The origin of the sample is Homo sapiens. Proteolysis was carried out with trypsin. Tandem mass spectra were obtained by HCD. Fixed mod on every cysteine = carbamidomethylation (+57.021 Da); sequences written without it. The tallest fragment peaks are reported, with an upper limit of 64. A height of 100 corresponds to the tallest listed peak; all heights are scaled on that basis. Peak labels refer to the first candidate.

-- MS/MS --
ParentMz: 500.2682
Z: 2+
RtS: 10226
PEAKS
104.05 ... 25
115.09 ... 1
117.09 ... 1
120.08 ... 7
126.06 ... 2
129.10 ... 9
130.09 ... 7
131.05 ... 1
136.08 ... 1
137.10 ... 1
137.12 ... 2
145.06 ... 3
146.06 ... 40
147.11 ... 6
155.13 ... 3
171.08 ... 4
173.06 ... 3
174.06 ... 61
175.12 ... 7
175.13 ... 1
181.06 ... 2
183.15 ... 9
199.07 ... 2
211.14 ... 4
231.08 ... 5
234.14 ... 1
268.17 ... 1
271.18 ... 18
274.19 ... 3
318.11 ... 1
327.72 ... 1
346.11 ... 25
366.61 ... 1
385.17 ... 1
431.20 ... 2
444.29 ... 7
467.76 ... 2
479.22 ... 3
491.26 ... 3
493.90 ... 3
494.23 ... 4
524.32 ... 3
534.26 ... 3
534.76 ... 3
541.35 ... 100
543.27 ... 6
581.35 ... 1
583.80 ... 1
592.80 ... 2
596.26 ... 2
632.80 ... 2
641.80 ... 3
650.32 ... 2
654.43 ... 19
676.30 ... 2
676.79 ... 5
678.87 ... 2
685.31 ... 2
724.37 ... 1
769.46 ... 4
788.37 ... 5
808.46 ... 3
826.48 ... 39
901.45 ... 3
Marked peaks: {"104.05": "imm. M", "145.06": "internal GD-CO", "146.06": "a1+", "173.06": "internal GD", "174.06": "b1+", "175.12": "y1+", "183.15": "internal LP-CO", "211.14": "internal LP", "231.08": "b2+", "268.17": "internal LPG", "271.18": "y5++", "274.19": "y2+", "318.11": "a3+", "327.72": "y6++", "346.11": "b3+", "444.29": "y4+", "491.26": "precursor-H2O++", "524.32": "y5-NH3+", "541.35": "y5+", "654.43": "y6+", "769.46": "y7+", "808.46": "y8-H2O+", "826.48": "y8+"}
Candidate: [+42.0106]-MGDLPGLVR (prob. 0.99)
Formula: C43H74N12O13S
Calculated mass: 998.5219 Da
Source protein: CB1 cannabinoid receptor-interacting protein 1 (CNRIP1, Q96F85)
Location: 1-9
Taxon: Homo sapiens
Measured neutral mass: 998.522 Da